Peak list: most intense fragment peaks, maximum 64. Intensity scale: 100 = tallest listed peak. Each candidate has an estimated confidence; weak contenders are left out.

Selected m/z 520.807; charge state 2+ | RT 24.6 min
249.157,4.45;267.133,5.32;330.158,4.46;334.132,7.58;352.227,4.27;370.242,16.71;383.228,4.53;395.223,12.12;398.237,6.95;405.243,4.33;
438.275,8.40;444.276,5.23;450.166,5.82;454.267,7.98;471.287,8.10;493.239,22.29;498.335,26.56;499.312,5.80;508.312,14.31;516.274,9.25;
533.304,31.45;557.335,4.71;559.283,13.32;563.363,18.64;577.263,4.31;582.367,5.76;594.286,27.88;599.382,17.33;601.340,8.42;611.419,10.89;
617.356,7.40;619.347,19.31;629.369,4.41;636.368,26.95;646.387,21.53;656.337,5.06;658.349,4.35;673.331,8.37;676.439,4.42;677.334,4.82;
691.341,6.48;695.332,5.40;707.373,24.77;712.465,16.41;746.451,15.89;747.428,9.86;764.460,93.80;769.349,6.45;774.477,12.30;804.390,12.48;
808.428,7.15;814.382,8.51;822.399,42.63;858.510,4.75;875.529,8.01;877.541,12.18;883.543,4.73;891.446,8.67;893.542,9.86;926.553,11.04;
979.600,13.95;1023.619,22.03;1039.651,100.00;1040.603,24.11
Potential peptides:
  YIKQIKTF (prob. 99%)
PTMs: none | Monoisotopic mass: 1039.6066 Da | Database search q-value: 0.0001 | Species: Homo sapiens
Ion assignments: 249.16 a2, 267.13 y2, 370.24 internal IKQ, 395.22 y3, 405.24 b3, 438.28 b7++, 471.29 internal QIKT, 498.34 internal KQIK, 508.31 y4, 516.27 b4-NH3, 533.30 b4, 619.35 y5-NH3, 629.37 b5-NH3, 636.37 y5, 646.39 b5, 746.45 y6-H2O, 747.43 y6-NH3, 764.46 y6, 774.48 b6, 858.51 b7-NH3, 875.53 b7, 877.54 y7, 1040.60 p

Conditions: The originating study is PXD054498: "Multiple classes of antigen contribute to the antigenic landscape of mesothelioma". The material is from Homo sapiens. Recorded for this sample: material: pleural effusion cells; clinical group: epithelioid malignant pleural mesothelioma; extract: HLA class I peptides (W6/32 immunoprecipitation). There was no protease digestion in this experiment. Mass spectrometer used: Bruker Daltonics timsTOF series.